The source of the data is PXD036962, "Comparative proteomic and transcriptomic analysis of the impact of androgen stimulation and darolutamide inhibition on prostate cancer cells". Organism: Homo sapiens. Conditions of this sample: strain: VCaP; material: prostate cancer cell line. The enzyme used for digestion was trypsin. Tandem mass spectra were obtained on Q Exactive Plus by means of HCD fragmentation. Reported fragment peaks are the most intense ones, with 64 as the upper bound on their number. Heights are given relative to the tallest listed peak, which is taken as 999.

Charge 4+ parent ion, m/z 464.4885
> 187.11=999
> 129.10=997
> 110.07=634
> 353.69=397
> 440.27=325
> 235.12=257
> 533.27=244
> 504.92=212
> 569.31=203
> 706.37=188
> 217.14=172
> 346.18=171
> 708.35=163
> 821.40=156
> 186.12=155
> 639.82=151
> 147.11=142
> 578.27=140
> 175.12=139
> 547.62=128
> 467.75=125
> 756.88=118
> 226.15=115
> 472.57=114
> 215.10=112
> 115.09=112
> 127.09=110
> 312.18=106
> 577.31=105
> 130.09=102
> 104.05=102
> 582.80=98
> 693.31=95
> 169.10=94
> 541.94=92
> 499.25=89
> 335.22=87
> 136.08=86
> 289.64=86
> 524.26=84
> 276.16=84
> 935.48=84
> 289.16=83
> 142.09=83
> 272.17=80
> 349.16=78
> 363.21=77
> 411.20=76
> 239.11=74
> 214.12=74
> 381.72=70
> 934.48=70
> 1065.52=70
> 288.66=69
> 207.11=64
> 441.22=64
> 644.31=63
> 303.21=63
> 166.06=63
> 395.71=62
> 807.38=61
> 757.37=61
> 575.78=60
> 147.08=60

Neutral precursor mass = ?
The m/z less the proton mass (1.00728), all multiplied by 4, is 1853.925 Da.

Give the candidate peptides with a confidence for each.
1. DVKPHNVMIDHEHRK (confidence 99%)

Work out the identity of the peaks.
y1 at 147.11, y2 at 303.21, y3 at 440.27, y4 at 569.31, y5 at 706.37, y5++ at 353.69, y6 at 821.40, y6++ at 411.20, y7 at 934.48, y7++ at 467.75, y8 at 1065.52, y8++ at 533.27, y9++ at 582.80, y10++ at 639.82, y12++ at 756.88, y12+++ at 504.92, y13+++ at 547.62, b2 at 215.10, b5 at 577.31, b5++ at 289.16, b6++ at 346.18, b7++ at 395.71, y1-H2O at 129.10, y1-NH3 at 130.09, y4-H2O++ at 276.16, y8-H2O++ at 524.26, a2 at 187.11, int(NV-CO) at 186.12, int(NV) at 214.12, int(KP) at 226.15, int(PH) at 235.12, int(PHN) at 349.16, int(KPH) at 363.21, imm(M) at 104.05, imm(H) at 110.07

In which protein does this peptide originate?
Casein kinase II subunit alpha (CSNK2A1, P68400), residues 156 to 170 (other genes whose proteins hold it: 1).

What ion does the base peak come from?
The peak at m/z 187.11 comes from a2, that is, the first 2 residues (DV), charge 1+, minus CO.